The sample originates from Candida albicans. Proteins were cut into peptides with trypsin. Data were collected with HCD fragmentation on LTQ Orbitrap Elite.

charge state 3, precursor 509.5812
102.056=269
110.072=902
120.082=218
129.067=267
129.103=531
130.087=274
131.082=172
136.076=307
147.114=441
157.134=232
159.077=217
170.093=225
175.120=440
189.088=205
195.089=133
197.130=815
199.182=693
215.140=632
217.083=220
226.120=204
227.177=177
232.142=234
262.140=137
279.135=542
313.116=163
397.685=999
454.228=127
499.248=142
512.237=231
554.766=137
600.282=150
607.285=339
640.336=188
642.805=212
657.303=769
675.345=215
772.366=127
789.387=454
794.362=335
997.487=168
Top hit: EIASEDEIKSYDK
Assignment confidence: confident, 99%
PTMs: none | Elemental formula: C65H103N15O27 | Calculated mass: 1525.7148 Da | Mass error: +4.6 ppm | Share of listed intensity explained: 30% | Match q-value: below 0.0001 | Source protein: Pyruvate dehydrogenase E1 component subunit alpha (PDA1, Q5A0Z9) | Protein positions: 328-340 | Taxon: Candida albicans | Precursor neutral mass: 1525.722 Da | Residues the ladder does not order: E1-I2, S4-E5, D6-I8, S10-Y11
Peaks accounted for: [(102.056, "a1"), (129.103, "y1-H2O"), (130.087, "y1-NH3"), (136.076, "immonium Y"), (147.114, "y1"), (215.140, "a2"), (262.140, "y2"), (499.248, "y8²⁺"), (512.237, "y4"), (554.766, "y9-H2O²⁺"), (607.285, "y10²⁺"), (640.336, "y5"), (642.805, "y11²⁺"), (997.487, "y8")]